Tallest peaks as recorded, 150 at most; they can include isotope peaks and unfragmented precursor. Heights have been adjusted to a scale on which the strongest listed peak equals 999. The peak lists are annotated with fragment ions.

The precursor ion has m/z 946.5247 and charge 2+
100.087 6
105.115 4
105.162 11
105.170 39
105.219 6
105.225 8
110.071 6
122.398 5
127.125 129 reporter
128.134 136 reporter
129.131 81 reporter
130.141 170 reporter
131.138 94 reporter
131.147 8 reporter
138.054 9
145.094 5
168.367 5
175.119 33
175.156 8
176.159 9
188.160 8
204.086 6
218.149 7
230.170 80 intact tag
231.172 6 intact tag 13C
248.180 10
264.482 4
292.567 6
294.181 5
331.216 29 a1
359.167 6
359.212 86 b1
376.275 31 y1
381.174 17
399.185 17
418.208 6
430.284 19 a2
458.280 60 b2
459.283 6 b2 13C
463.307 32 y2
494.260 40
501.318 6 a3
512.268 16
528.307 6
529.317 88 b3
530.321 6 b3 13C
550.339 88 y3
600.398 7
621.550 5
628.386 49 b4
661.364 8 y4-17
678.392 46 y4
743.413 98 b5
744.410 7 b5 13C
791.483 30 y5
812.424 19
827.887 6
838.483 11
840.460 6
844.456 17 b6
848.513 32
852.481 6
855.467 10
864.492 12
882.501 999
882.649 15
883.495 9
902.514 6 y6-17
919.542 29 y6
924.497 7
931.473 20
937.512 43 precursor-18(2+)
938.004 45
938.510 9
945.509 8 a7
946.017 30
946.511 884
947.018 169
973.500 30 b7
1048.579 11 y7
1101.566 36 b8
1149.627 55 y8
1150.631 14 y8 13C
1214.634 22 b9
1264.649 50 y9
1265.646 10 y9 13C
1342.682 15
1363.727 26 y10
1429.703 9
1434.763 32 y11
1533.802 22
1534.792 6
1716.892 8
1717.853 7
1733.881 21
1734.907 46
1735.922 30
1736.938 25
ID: [TMT6plex]-EVAVN[Deamidated]TEQLQSSK[TMT6plex] [0.99]
Formula: C75[13C]8H140N18[15N]2O29
Calculated mass: 1891.0304 Da
Backbone bonds with an ion: 12 of 12
From protein: Keratin, type I cytoskeletal 19 (KRT24, A0A8V1A8T0)
Organism: Gallus gallus
Stretches of unproven order: none

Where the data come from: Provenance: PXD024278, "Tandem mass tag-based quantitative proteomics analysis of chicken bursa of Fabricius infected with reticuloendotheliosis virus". Source organism: Gallus gallus. Recorded for this sample: strain: specific-pathogen-free chicken; material: bursa of Fabricius; fraction: 5. Digestion protease: trypsin. The fragmentation method was HCD, and the measurements were made on Q Exactive Plus.